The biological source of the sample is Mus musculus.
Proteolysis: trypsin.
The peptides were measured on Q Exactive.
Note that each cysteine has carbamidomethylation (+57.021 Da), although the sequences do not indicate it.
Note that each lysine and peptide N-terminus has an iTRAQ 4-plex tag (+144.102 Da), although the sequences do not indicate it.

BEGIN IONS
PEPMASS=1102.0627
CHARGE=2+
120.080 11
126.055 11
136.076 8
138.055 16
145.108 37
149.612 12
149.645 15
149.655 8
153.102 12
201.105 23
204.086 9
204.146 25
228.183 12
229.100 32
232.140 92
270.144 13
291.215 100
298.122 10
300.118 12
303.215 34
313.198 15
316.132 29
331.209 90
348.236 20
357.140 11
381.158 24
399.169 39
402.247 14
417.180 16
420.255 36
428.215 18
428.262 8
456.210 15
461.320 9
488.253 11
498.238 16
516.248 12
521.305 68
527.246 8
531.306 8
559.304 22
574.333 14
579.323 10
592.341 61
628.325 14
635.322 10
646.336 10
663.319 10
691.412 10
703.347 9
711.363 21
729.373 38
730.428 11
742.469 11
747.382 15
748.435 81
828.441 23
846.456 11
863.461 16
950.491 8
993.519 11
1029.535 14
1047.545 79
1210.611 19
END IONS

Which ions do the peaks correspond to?
291.215 -> y(1); 420.255 -> y(2); 521.305 -> y(3); 592.341 -> y(4); 691.412 -> y(5); 748.435 -> y(6); 863.461 -> y(7); 950.491 -> y(8); 1047.545 -> y(9); 1210.611 -> y(10); 232.140 -> b(1); 331.209 -> b(2); 428.262 -> b(3); 559.304 -> b(4); 646.336 -> b(5); 747.382 -> b(6); 846.456 -> b(7); 993.519 -> b(8); 402.247 -> y(2)-H2O; 574.333 -> y(4)-H2O; 730.428 -> y(6)-H2O; 1029.535 -> y(9)-H2O; 313.198 -> b(2)-H2O; 628.325 -> b(5)-H2O; 729.373 -> b(6)-H2O; 828.441 -> b(7)-H2O; 204.146 -> a(1); 303.215 -> a(2); 531.306 -> a(4); 201.105 -> int. PM-CO; 229.100 -> int. PM; 298.122 -> int. PMS-H2O; 300.118 -> int. PSD; 316.132 -> int. PMS; 357.140 -> int. PSDG; 417.180 -> int. PMST; 456.210 -> int. PSDGV; 516.248 -> int. PMSTV; 527.246 -> int. PSDGVA; 663.319 -> int. PMSTVF; 120.080 -> immonium F; 136.076 -> immonium Y; 145.108 -> intact tag

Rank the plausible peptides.
SVPMSTVFYPSDGVATEK 0.99

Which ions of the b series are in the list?
b1, b2, b3, b4, b5, b6, b7 and b8.